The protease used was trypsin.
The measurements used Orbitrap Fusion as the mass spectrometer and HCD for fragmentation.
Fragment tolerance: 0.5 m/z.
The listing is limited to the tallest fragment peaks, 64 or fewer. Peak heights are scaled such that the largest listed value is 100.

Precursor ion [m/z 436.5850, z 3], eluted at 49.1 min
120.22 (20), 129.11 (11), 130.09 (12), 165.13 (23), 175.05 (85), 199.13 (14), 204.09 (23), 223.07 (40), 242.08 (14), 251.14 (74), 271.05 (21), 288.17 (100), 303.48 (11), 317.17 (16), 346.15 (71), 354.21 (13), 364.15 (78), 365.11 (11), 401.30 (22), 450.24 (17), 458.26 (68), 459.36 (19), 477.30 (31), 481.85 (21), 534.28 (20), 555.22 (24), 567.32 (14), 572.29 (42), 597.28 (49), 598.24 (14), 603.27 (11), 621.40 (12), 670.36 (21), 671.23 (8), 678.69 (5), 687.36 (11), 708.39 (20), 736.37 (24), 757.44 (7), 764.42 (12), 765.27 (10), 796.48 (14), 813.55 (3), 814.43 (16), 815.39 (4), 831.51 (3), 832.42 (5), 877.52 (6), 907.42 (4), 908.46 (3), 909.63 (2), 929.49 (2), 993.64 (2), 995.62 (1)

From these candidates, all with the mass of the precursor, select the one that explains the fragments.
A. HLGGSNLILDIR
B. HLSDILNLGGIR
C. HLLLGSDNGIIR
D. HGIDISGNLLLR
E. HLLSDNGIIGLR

Pick C, HLLLGSDNGIIR. A count of matched b and y ions gives 5 for A, 5 for B, 15 for C, 5 for D and 7 for E.

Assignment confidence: high
Fragment annotation: 288.17 (y2), 175.05 (y1), 364.15 (b3), 251.14 (b2), 346.15 (b3-H2O), 458.26 (y4), 572.29 (y5), 223.07 (a2), 477.30 (b4), 736.37 (b7), 555.22 (y5-NH3), 401.30 (y3), 271.05 (y2-NH3), 670.36 (y6-NH3), 534.28 (b5), 459.36 (y4 iso1), 567.32 (b11 2+), 621.40 (b6), 687.36 (y6), 365.11 (b3 iso1), 671.23 (y6-NH3 iso1), 757.44 (y7-NH3), 832.42 (b8-H2O), 907.42 (b9), 831.51 (y8), 908.46 (b9 iso1)